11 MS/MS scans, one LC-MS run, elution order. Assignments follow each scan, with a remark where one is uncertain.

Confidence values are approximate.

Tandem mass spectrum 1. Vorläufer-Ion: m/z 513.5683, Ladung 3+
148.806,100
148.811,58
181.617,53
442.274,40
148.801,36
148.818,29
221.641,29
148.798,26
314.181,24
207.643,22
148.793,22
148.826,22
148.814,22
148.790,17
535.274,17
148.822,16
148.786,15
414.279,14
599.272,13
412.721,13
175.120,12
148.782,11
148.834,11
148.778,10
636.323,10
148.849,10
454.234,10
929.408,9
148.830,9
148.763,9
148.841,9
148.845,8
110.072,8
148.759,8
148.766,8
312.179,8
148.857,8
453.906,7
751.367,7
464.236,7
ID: [+304.2071]-HANNTAS[+79.9663]M[+15.9949]HR - low, 55% / [+304.2071]-HANNT[+79.9663]ASM[+15.9949]HR - low, 40%
Positional isomers that this scan does not fully resolve.
Observed mass: 1537.683 Da
Fragment annotation under the best match:
m/z 110.072: H immonium
m/z 175.120: y1
m/z 221.641: b1++
m/z 312.179: y2
m/z 314.181: b3++
m/z 412.721: b5-H2O++
m/z 414.279: a1
m/z 442.274: b1
m/z 599.272: y5-H3PO4

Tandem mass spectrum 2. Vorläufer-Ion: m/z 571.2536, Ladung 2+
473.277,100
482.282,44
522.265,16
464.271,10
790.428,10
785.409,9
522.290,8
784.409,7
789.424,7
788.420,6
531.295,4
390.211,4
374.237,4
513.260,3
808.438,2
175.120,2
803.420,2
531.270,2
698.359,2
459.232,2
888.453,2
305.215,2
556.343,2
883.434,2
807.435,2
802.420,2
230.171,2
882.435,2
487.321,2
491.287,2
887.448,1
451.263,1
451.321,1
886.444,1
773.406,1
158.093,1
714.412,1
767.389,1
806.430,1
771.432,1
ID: [+304.2071]-S[+79.9663]LS[+79.9663]GTGR - high, 90%
Modifications: a TMTpro tag on the N-terminus, phosphorylation on S1 and phosphorylation on S3 | Theoretical neutral mass: 1140.4902 Da | Observed mass: 1140.493 Da
Fragment annotation:
m/z 158.093: y1-NH3
m/z 175.120: y1
m/z 305.215: whole tag
m/z 390.211: y4
m/z 459.232: y5-H3PO4
m/z 487.321: b2-H3PO4
m/z 522.265: precursor-H3PO4++

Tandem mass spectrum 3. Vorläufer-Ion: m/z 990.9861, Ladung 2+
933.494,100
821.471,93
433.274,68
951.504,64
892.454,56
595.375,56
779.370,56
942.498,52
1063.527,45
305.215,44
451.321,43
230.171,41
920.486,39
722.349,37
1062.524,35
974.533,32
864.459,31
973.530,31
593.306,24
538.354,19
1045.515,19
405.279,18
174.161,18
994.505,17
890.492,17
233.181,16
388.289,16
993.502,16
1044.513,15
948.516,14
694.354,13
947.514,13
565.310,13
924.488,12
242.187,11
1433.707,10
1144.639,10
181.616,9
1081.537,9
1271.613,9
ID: [+304.2071]-QC[+57.0215]EGITS[+79.9663]PEGSK[+304.2071] - very high, 99%
Modifications: a TMTpro tag on the N-terminus, carbamidomethylation on C2, phosphorylation on S7 and a TMTpro tag on K12 | Theoretical neutral mass: 1979.9521 Da | Observed mass: 1979.958 Da
Fragment annotation:
m/z 305.215: whole tag
m/z 405.279: a1
m/z 433.274: b1
m/z 451.321: y1
m/z 538.354: y2
m/z 565.310: a2
m/z 593.306: b2
m/z 595.375: y3
m/z 694.354: a3
m/z 722.349: b3
m/z 779.370: b4
m/z 821.471: y5
m/z 864.459: a5
m/z 890.492: y6-H3PO4
m/z 892.454: b5
m/z 993.502: b6
m/z 994.505: b6 isotope
m/z 1062.524: b7-H3PO4
m/z 1063.527: b7-H3PO4 isotope

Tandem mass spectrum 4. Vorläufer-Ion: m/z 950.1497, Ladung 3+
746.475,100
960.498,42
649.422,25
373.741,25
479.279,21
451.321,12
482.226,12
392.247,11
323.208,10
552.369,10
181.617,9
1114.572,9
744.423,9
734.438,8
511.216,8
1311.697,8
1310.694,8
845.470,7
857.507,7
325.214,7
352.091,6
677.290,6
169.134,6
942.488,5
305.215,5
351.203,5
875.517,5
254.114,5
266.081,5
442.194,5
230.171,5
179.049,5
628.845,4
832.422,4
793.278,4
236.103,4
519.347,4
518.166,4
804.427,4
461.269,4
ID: [+304.2071]-SSPPATDPGPVPSS[+79.9663]PSQEPPTK[+304.2071] - moderate, 75% / [+304.2071]-SSPPATDPGPVPSSPS[+79.9663]QEPPTK[+304.2071] - very low, 15% / [+304.2071]-SSPPATDPGPVPS[+79.9663]SPSQEPPTK[+304.2071] - very low, 10%
Positional isomers that this scan does not fully resolve.
Observed mass: 2847.427 Da
Fragment annotation under the best match:
m/z 305.215: whole tag
m/z 325.214: y3++
m/z 351.203: PGPV internal
m/z 352.091: PSS[+79.9663] internal
m/z 373.741: y4++
m/z 392.247: b1
m/z 442.194: PSQE internal
m/z 451.321: y1
m/z 461.269: b2-H2O
m/z 479.279: b2
m/z 482.226: PPATD internal
m/z 552.369: y2
m/z 628.845: y9-H3PO4++
m/z 649.422: y3
m/z 744.423: b5
m/z 746.475: y4
m/z 845.470: b6
m/z 857.507: y5-H2O
m/z 875.517: y5
m/z 942.488: b7-H2O
m/z 960.498: b7
m/z 1114.572: b9
m/z 1310.694: b11
m/z 1311.697: b11 isotope

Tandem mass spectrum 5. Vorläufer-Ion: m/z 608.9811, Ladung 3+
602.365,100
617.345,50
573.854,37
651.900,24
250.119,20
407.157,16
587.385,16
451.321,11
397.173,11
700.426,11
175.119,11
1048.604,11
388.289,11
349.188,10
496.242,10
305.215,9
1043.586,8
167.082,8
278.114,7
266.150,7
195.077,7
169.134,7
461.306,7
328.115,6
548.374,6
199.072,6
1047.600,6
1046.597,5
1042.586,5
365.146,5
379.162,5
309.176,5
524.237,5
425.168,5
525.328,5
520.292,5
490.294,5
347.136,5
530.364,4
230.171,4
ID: [+42.0106]-SES[+79.9663]PVGPK[+304.2071]PTMLR - high, 85% / [+42.0106]-S[+79.9663]ESPVGPK[+304.2071]PTMLR - very low, 15%
Positional isomers that this scan does not fully resolve.
Modifications: acetylation on the N-terminus, phosphorylation on S3 and a TMTpro tag on K8 | Theoretical neutral mass: 1823.9177 Da | Observed mass: 1823.921 Da
Fragment annotation under the best match:
m/z 175.119: y1
m/z 305.215: whole tag
m/z 309.176: y5++
m/z 328.115: b3-H3PO4
m/z 425.168: b4-H3PO4
m/z 520.292: y4
m/z 524.237: b5-H3PO4
m/z 525.328: y6++
m/z 530.364: PK[+304.2071] internal
m/z 573.854: y7++
m/z 587.385: GPK[+304.2071] internal
m/z 602.365: y8++
m/z 617.345: y5
m/z 651.900: y9++
m/z 700.426: y10++

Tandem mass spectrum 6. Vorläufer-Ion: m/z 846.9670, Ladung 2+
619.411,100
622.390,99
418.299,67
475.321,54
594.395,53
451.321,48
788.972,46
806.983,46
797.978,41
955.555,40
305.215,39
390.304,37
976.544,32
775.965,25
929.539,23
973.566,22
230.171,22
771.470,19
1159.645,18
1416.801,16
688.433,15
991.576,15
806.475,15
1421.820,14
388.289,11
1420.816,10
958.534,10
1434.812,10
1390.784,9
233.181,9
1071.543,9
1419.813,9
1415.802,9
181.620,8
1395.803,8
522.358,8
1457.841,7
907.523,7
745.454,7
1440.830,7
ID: [+304.2071]-IGFPSTS[+79.9663]PAK[+304.2071] - very high, 99%
Modifications: a TMTpro tag on the N-terminus, phosphorylation on S7 and a TMTpro tag on K10 | Theoretical neutral mass: 1691.9145 Da | Observed mass: 1691.919 Da
Fragment annotation:
m/z 305.215: whole tag
m/z 390.304: a1
m/z 418.299: b1
m/z 451.321: y1
m/z 475.321: b2
m/z 522.358: y2
m/z 594.395: a3
m/z 619.411: y3
m/z 622.390: b3
m/z 688.433: y4-H3PO4
m/z 797.978: precursor-H3PO4++
m/z 806.475: b5
m/z 907.523: b6
m/z 973.566: y7-H3PO4
m/z 976.544: b7-H3PO4
m/z 1071.543: y7

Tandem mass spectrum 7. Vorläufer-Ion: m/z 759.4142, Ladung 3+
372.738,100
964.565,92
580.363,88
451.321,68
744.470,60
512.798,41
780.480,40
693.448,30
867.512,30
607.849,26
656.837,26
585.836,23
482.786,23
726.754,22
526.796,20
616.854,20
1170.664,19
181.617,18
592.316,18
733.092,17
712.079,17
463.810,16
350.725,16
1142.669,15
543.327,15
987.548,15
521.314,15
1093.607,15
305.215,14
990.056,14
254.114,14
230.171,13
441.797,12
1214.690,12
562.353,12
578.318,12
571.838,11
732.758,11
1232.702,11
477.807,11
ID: [+304.2071]-RITS[+79.9663]PLMEPSSIEK[+304.2071] - high, 95%
Modifications: a TMTpro tag on the N-terminus, phosphorylation on S4 and a TMTpro tag on K14 | Theoretical neutral mass: 2275.2144 Da | Observed mass: 2275.221 Da
Fragment annotation:
m/z 305.215: whole tag
m/z 372.738: b4-H3PO4++
m/z 451.321: y1
m/z 477.807: b6-H3PO4++
m/z 482.786: y6++
m/z 526.796: b6++
m/z 543.327: b7-H3PO4++
m/z 562.353: y2-H2O
m/z 580.363: y2
m/z 592.316: b7++
m/z 607.849: b8-H3PO4++
m/z 656.837: b8++
m/z 693.448: y3
m/z 726.754: precursor-H3PO4+++
m/z 744.470: b4-H3PO4
m/z 780.480: y4
m/z 867.512: y5
m/z 964.565: y6
m/z 1093.607: y7
m/z 1214.690: b8-H3PO4

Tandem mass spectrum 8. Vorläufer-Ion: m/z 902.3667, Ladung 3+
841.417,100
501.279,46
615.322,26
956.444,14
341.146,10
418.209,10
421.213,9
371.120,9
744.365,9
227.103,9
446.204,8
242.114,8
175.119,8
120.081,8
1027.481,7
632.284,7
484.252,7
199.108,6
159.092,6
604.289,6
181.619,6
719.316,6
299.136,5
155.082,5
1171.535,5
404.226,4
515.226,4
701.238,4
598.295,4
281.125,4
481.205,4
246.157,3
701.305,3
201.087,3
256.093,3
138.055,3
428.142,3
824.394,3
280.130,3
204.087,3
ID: [+42.0106]-ASPGSGFWSFGS[+79.9663]EDGSADPENPGTAR - low, 40% / [+42.0106]-ASPGSGFWS[+79.9663]FGSEDGSADPENPGTAR - very low, 30% / [+42.0106]-ASPGS[+79.9663]GFWSFGSEDGSADPENPGTAR - very low, 15% / [+42.0106]-AS[+79.9663]PGSGFWSFGSEDGSADPENPGTAR - very low, 5%
Positional isomers that this scan does not fully resolve.
Observed mass: 2704.078 Da
Fragment annotation under the best match:
m/z 120.081: F immonium
m/z 155.082: PG internal
m/z 159.092: W immonium
m/z 175.119: y1
m/z 199.108: PE-CO internal
m/z 201.087: b2
m/z 227.103: PE internal
m/z 242.114: SPG internal
m/z 246.157: y2
m/z 280.130: b3-H2O
m/z 299.136: PGSG internal
m/z 341.146: PEN internal
m/z 404.226: y4
m/z 421.213: y8++
m/z 446.204: PGSGF internal
m/z 481.205: b6-H2O
m/z 484.252: y5-NH3
m/z 501.279: y5
m/z 598.295: y6-NH3
m/z 615.322: y6
m/z 632.284: PGSGFW internal
m/z 744.365: y7
m/z 824.394: y8-NH3
m/z 841.417: y8
m/z 956.444: y9
m/z 1027.481: y10
m/z 1171.535: y12

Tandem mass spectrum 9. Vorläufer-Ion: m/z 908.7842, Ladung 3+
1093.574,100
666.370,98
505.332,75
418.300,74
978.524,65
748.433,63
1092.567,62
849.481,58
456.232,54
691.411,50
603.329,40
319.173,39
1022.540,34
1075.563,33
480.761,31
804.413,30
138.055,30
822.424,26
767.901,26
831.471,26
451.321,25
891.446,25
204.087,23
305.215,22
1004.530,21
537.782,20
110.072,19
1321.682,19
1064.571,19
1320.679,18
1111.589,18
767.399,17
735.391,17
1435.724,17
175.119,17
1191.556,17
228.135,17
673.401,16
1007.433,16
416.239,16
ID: [+304.2071]-LSWGTENLDNVALSSS[+79.9663]PIHSGR - very high, 98%
Modifications: a TMTpro tag on the N-terminus and phosphorylation on S16 | Theoretical neutral mass: 2723.3241 Da | Observed mass: 2723.331 Da
Fragment annotation:
m/z 110.072: H immonium
m/z 175.119: y1
m/z 228.135: NL internal
m/z 305.215: whole tag
m/z 319.173: y3
m/z 418.300: b1
m/z 456.232: y4
m/z 505.332: b2
m/z 666.370: y6
m/z 673.401: b3-H2O
m/z 691.411: b3
m/z 735.391: y7-H3PO4
m/z 748.433: b4
m/z 767.901: y15-H3PO4++
m/z 822.424: y8-H3PO4
m/z 831.471: b5-H2O
m/z 849.481: b5
m/z 978.524: b6
m/z 1007.433: y9
m/z 1022.540: y10-H3PO4
m/z 1064.571: a7
m/z 1092.567: b7
m/z 1093.574: y11-H3PO4
m/z 1191.556: y11
m/z 1320.679: b9
m/z 1321.682: b9 isotope

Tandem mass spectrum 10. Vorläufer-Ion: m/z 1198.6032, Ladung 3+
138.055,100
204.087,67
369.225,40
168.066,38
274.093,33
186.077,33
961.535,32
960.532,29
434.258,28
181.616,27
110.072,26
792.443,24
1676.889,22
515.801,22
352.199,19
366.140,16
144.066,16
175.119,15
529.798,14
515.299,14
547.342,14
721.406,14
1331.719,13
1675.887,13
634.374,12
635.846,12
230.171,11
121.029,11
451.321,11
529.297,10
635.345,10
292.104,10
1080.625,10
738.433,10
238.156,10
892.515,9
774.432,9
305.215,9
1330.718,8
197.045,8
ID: [+304.2071]-ELSSAVS[+79.9663]PPNLHSDTPTFSYASLAGPTIPPR - high, 85%
Modifications: a TMTpro tag on the N-terminus and phosphorylation on S7 | Theoretical neutral mass: 3592.7775 Da | Observed mass: 3592.788 Da
Fragment annotation:
m/z 110.072: H immonium
m/z 175.119: y1
m/z 305.215: whole tag
m/z 352.199: y3-NH3
m/z 369.225: y3
m/z 434.258: b1
m/z 547.342: b2
m/z 634.374: b3
m/z 721.406: b4
m/z 774.432: b5-H2O
m/z 792.443: b5
m/z 960.532: b7-H3PO4
m/z 961.535: b7-H3PO4 isotope

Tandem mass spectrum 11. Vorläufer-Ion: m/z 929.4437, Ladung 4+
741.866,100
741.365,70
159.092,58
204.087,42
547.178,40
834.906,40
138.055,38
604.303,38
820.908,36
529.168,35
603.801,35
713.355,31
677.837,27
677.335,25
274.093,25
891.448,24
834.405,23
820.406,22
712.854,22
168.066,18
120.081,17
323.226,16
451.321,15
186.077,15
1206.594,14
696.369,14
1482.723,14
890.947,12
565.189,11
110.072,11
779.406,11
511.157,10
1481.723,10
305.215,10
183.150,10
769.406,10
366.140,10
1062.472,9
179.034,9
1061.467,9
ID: [+304.2071]-RSDAEEVDFAGWLC[+57.0215]STIGLNQPST[+79.9663]PTHAASI - moderate, 70% / [+304.2071]-RSDAEEVDFAGWLC[+57.0215]STIGLNQPS[+79.9663]TPTHAASI - very low, 15%
Positional isomers that this scan does not fully resolve.
Observed mass: 3713.746 Da
Fragment annotation under the best match:
m/z 110.072: H immonium
m/z 120.081: F immonium
m/z 159.092: W immonium
m/z 305.215: whole tag
m/z 603.801: b8++
m/z 604.303: b8++ isotope
m/z 677.335: b9++
m/z 677.837: b9++ isotope
m/z 696.369: y7
m/z 712.854: b10++
m/z 713.355: b10++ isotope
m/z 741.365: b11++
m/z 741.866: b11++ isotope
m/z 779.406: y8-H3PO4
m/z 834.405: b12++
m/z 834.906: b12++ isotope
m/z 890.947: b13++
m/z 891.448: b13++ isotope
m/z 1061.467: y10
m/z 1062.472: y10 isotope
m/z 1206.594: b8
m/z 1481.723: b11
m/z 1482.723: b11 isotope

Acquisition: Taxon: Mus musculus. Experimental condition: strain: C57BL/6J; material: substantia nigra; extract: phosphopeptide enrichment (Fe-NTA); method: TMTpro multiplex, Orbitrap LC-MS/MS; mixed conditions: alpha-synuclein monomer or preformed fibril injection, normoxia (21% oxygen) or hypoxia (11% oxygen). Protease: trypsin. Fragmented using HCD.